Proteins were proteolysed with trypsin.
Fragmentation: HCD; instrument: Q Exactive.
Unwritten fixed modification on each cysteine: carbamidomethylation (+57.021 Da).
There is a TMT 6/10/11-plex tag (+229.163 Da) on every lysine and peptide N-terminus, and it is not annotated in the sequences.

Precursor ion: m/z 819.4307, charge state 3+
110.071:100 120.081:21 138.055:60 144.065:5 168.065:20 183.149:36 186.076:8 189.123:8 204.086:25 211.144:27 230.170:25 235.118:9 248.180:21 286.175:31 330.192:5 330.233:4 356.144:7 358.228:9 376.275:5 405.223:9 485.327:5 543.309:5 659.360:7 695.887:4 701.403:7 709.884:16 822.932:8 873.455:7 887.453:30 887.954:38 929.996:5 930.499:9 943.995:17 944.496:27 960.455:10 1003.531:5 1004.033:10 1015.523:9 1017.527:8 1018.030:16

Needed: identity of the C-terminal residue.
Residue: glycine (G).

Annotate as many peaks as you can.
ion	m/z
y2+	189.123
y3+	286.175
b1+	358.228
b4+	543.309
b8+	960.455
b9++	659.360
b10++	709.884
b12++	822.932
b13++	887.453
b14++	943.995
b15++	1017.527
y4-H2O+	405.223
a1+	330.233
internal PL-CO	183.149
internal PL	211.144
internal HP	235.118
internal PEE	356.144
imm H	110.071
imm F	120.081
tag ion	230.170
b13++ isotope	887.954
b14++ isotope	944.496
b15++ isotope	1018.030

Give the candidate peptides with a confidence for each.
QGGASQSDKTPEELFHPLG
Reliability: 99%

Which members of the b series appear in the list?
b1, b4, b8, b9, b10, b12, b13, b14 and b15.